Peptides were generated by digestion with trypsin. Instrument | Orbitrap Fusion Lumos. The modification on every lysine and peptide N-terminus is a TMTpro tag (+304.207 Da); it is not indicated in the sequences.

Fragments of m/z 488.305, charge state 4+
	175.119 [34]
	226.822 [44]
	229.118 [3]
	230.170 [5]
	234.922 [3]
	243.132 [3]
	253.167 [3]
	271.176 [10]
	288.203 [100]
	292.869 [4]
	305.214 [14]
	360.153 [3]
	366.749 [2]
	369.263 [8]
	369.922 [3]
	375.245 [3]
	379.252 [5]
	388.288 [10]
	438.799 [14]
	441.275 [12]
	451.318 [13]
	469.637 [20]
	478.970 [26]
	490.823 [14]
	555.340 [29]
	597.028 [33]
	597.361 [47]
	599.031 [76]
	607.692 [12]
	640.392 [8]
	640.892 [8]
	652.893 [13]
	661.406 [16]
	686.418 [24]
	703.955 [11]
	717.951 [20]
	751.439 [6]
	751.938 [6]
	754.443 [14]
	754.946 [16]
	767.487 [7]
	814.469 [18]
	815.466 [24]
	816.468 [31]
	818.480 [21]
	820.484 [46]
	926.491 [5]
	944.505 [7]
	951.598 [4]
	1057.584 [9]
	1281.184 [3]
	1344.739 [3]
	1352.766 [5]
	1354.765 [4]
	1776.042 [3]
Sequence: KRLEEGLVELR (0.99)
Modified residues: only the fixed ones; Theoretical neutral mass: 1949.1919 Da; Matched intensity: 39%; Measured neutral mass: 1949.191 Da; Residues whose order the peaks leave open: none
Labelled peaks: 175.12 = y1, 288.20 = y2, 686.42 = y6, 815.47 = y7, 944.51 = y8, 1057.58 = y9, 369.26 = b1²⁺, 379.25 = b4³⁺, 661.41 = b6²⁺, 441.28 = b6³⁺, 717.95 = b7²⁺, 478.97 = b7³⁺, 767.49 = b8²⁺, 271.18 = y2-NH3, 926.49 = y8-H2O, 438.80 = b2-NH3²⁺, 652.89 = b6-NH3²⁺, 305.21 = tag ion